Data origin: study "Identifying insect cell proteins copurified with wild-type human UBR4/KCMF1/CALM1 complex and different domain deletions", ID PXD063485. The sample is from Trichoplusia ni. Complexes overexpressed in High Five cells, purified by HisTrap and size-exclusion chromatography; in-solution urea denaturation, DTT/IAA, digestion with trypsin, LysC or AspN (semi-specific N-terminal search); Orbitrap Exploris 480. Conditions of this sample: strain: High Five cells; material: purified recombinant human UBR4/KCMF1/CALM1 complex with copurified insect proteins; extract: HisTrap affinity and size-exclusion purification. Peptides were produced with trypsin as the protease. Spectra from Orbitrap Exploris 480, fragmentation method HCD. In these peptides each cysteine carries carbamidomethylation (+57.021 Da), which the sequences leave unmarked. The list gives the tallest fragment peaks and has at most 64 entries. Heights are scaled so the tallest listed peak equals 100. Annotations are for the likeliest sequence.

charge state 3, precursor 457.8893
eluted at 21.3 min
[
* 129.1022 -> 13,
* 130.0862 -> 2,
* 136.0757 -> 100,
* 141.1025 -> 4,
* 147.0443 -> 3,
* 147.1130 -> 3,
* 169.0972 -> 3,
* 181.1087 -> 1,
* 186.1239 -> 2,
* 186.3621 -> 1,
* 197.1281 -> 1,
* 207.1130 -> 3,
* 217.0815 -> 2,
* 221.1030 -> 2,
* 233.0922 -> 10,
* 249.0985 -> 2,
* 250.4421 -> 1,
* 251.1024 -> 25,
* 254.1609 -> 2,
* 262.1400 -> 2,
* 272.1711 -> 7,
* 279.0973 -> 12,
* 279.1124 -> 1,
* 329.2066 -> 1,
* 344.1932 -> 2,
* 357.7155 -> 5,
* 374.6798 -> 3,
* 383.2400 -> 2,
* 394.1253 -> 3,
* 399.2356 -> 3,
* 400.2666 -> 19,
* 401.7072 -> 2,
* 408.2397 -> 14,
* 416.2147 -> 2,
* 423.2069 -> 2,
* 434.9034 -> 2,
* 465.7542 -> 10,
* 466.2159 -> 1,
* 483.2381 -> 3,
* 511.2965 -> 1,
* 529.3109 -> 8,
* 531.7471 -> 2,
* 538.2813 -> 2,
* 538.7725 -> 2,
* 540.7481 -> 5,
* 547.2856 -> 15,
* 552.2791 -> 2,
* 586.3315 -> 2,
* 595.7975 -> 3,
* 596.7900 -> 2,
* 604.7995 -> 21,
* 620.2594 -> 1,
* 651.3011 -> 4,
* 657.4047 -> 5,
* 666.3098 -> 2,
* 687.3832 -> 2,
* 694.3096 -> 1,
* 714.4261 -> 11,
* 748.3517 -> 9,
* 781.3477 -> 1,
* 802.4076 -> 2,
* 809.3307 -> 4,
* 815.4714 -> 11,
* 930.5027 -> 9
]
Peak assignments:
129.1022 → y1-H2O+
130.0862 → y1-NH3+
136.0757 → imm(Y)
147.1130 → y1+
186.1239 → int GK
217.0815 → int DT
251.1024 → a2+
254.1609 → int PR
279.0973 → b2+
329.2066 → y5++
357.7155 → y6++
383.2400 → y3-NH3+
394.1253 → int DYD
399.2356 → y7-H2O++
400.2666 → y3+
408.2397 → y7++
416.2147 → int TGKE
465.7542 → y8++
511.2965 → y4-H2O+
529.3109 → y4+
538.2813 → y9-H2O++
538.7725 → y9-NH3++
547.2856 → y9++
595.7975 → y10-H2O++
604.7995 → y10++
657.4047 → y5+
714.4261 → y6+
815.4714 → y7+
930.5027 → y8+
Rank 1: YDYDTGKEPRK [secure]
PTMs: none | Molecular formula: C60H90N16O21 | Explained intensity: 76% | Cleavages seen: 9 of 10 | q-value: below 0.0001